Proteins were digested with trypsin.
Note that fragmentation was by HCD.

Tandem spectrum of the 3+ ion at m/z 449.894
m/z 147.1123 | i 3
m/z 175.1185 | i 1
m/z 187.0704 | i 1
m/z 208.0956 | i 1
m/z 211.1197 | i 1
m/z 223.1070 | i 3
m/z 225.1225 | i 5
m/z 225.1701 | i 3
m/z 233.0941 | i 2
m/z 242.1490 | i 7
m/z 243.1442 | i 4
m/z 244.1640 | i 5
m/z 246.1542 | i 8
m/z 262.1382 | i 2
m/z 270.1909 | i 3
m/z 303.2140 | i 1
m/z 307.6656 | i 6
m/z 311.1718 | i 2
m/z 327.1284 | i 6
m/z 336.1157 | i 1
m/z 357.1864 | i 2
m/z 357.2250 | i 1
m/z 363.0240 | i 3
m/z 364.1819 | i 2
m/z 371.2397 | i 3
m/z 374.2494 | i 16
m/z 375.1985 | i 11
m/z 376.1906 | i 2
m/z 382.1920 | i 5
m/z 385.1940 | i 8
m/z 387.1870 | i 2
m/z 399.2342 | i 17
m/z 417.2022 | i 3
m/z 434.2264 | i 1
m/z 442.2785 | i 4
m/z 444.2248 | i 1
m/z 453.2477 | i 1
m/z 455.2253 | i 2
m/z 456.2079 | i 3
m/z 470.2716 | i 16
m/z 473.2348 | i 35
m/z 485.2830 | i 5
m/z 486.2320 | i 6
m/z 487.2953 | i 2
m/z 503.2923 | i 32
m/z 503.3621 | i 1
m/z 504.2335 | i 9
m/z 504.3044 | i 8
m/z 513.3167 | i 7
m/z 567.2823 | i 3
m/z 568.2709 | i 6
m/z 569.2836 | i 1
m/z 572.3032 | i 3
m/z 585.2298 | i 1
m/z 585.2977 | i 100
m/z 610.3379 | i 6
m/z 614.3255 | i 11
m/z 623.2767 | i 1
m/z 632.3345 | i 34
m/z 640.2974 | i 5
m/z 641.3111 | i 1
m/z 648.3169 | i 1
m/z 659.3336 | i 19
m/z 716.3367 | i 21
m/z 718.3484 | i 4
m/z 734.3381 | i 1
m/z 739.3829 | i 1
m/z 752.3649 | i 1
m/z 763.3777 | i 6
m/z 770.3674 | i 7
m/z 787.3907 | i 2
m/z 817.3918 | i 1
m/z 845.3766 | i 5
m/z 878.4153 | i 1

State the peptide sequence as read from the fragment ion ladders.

The precursor is at m/z 449.894, its charge is 3+, and its neutral mass is 1346.660 Da.

y series, reading in from the C-terminus, initial value water plus a proton (19.018):
y1 147.1123: +128.0945 = K
y2 303.2140: +156.1017 = R
y3 374.2494: +71.0354 = A
y4 503.2923: +129.0429 = E
y5 632.3345: +129.0422 = E
y6 763.3777: +131.0432 = M
MH+ exceeds the last y ion by 584.29, corresponding to residues not identified by this step

Starting from a proton (1.007), the b series reads from the N-terminus:
b2 270.1909: +269.1836 = a gap consistent with L/I + R
b3 399.2342: +129.0433 = E
b4 470.2716: +71.0374 = A
b5 585.2977: +115.0261 = D
b6 716.3367: +131.0390 = M
b7 845.3766: +129.0399 = E

These singly charged ions give only part of the sequence: (269.1836 Da)EADMEEARK.

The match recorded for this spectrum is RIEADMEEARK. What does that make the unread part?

RI accounts for the 269.1836 gap (calc. 269.185).
Total: 1346.661 Da calculated, 1346.660 Da from the precursor.

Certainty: 99%
Ion assignments: y1 at 147.1123, y2 at 303.2140, y3 at 374.2494, y4 at 503.2923, y5 at 632.3345, y6 at 763.3777, y6++ at 382.1920, b2 at 270.1909, b3 at 399.2342, b4 at 470.2716, b5 at 585.2977, b6 at 716.3367, b7 at 845.3766, y3-NH3 at 357.2250, y4-H2O at 485.2830, y4-H2O++ at 243.1442, y5-H2O at 614.3255, y5-H2O++ at 307.6656, b4-NH3 at 453.2477, b5-H2O at 567.2823, b5-NH3 at 568.2709, a3 at 371.2397, a4 at 442.2785, internal AD at 187.0704, internal EAR at 357.1864, internal EEAR at 486.2320